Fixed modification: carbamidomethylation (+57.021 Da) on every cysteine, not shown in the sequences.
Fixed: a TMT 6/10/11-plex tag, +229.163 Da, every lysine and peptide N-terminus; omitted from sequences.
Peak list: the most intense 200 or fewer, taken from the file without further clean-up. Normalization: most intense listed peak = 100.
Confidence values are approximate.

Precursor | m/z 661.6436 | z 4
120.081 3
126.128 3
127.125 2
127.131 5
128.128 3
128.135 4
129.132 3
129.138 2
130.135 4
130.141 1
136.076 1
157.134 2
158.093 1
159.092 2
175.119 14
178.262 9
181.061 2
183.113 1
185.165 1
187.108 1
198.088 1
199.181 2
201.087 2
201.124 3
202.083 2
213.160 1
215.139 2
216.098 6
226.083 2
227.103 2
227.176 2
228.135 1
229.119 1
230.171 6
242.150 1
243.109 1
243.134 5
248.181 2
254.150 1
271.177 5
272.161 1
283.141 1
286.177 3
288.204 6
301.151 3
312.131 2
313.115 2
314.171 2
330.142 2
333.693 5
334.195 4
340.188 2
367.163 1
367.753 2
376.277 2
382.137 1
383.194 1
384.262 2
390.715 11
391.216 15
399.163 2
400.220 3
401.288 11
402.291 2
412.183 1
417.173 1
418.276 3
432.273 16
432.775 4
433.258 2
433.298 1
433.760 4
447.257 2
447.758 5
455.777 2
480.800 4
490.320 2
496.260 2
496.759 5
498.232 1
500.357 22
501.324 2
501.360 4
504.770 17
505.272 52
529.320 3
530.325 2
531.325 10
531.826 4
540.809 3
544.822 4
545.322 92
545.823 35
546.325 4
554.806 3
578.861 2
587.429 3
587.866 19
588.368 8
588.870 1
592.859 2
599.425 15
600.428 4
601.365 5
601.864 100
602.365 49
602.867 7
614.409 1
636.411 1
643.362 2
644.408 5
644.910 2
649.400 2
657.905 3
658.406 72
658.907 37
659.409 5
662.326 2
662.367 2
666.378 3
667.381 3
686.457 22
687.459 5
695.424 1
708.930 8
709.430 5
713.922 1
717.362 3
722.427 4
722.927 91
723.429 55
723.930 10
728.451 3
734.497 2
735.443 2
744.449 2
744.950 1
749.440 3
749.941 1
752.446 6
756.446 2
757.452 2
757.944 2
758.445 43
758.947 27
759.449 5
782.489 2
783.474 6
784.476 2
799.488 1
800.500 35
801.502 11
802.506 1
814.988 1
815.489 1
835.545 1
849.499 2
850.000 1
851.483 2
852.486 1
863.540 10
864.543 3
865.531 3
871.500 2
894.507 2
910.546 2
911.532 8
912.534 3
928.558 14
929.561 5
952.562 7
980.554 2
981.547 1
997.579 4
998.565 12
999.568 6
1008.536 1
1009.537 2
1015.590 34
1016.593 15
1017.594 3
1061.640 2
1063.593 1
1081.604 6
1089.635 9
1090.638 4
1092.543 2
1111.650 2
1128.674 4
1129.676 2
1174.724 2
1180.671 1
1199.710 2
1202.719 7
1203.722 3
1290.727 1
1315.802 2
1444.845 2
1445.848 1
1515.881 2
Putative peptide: KFEPEILEAISQNSVVIIR 99%
Modifications: only the fixed ones
Formula: C115[13C]8H205N27[15N]2O34
Calculated mass: 2642.5413 Da
Matched intensity: 77%
Bond coverage: 18 of 18
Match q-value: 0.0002
Neutral mass: 2642.545 Da
Order taken from the database: none
What each peak is:
175.119	y1 +R
288.204	y2 +I
401.288	y3 +I
500.357	y4 +V
599.425	y5 +V
686.457	y6 +S
800.500	y7 +N
928.558	y8 +Q
1015.590	y9 +S
1128.674	y10 +I
1199.710	y11 +A
587.429	b1 +K
734.497	b2 +F
367.753	b2++
863.540	b3 +E
432.273	b3++
480.800	b4++ +P
1089.635	b5 +E
545.322	b5++
1202.719	b6 +I
601.864	b6++
1315.802	b7 +L
658.406	b7++
1444.845	b8 +E
722.927	b8++
1515.881	b9 +A
758.445	b9++
814.988	b10++ +I
158.093	y1-NH3
271.177	y2-NH3
384.262	y3-NH3
782.489	y7-H2O
783.474	y7-NH3
910.546	y8-H2O
911.532	y8-NH3
455.777	y8-H2O++
997.579	y9-H2O
998.565	y9-NH3
1111.650	y10-NH3
592.859	b6-H2O++
649.400	b7-H2O++
713.922	b8-H2O++
749.440	b9-H2O++
849.499	b11-H2O++
1063.593	b15-H2O++
835.545	a3
1061.640	a5
1174.724	a6
183.113	int IS-H2O
185.165	int VI-CO
187.108	int SV
198.088	int SQ-H2O
199.181	int IL-CO
201.087	int EA
201.124	int IS
202.083	int NS
213.160	int VI
215.139	int EI-CO
216.098	int SQ
227.103	int EP
227.176	int IL
243.109	int QN
243.134	int EI
254.150	int AIS-H2O
272.161	int AIS
283.141	int NSV-H2O
286.177	int SVV
301.151	int NSV
312.131	int SQN-H2O
314.171	int LEA
330.142	int SQN
340.188	int PEI
400.220	int AISQ
417.173	int SQNS
120.081	imm(F)
230.171	whole tag
126.128	tag reporter
127.125	tag reporter
127.131	tag reporter
128.128	tag reporter
128.135	tag reporter
129.132	tag reporter
129.138	tag reporter
130.135	tag reporter
130.141	tag reporter
402.291	y3 isotope
432.775	b3++ isotope
501.360	y4 isotope
545.823	b5++ isotope
546.325	b5++ 2nd isotope
600.428	y5 isotope
602.365	b6++ isotope
602.867	b6++ 2nd isotope
658.907	b7++ isotope
659.409	b7++ 2nd isotope
687.459	y6 isotope
723.429	b8++ isotope
723.930	b8++ 2nd isotope
749.941	b9-H2O++ isotope
758.947	b9++ isotope
759.449	b9++ 2nd isotope
784.476	y7-NH3 isotope
801.502	y7 isotope
802.506	y7 2nd isotope
815.489	b10++ isotope
850.000	b11-H2O++ isotope
864.543	b3 isotope
912.534	y8-NH3 isotope
929.561	y8 isotope
999.568	y9-NH3 isotope
1016.593	y9 isotope
1017.594	y9 2nd isotope
1090.638	b5 isotope
1129.676	y10 isotope
1203.722	b6 isotope
1445.848	b8 isotope

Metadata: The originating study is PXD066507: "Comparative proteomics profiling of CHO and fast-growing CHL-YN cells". The sample was taken from Cricetulus griseus. Sample details: tmt channels: CHO-K1-IgG cells, CHL-YN-IgG cells, lung tissue (triplicates); fraction: 12. Proteins were subjected to digestion with trypsin. Measured on Orbitrap Fusion Lumos (HCD).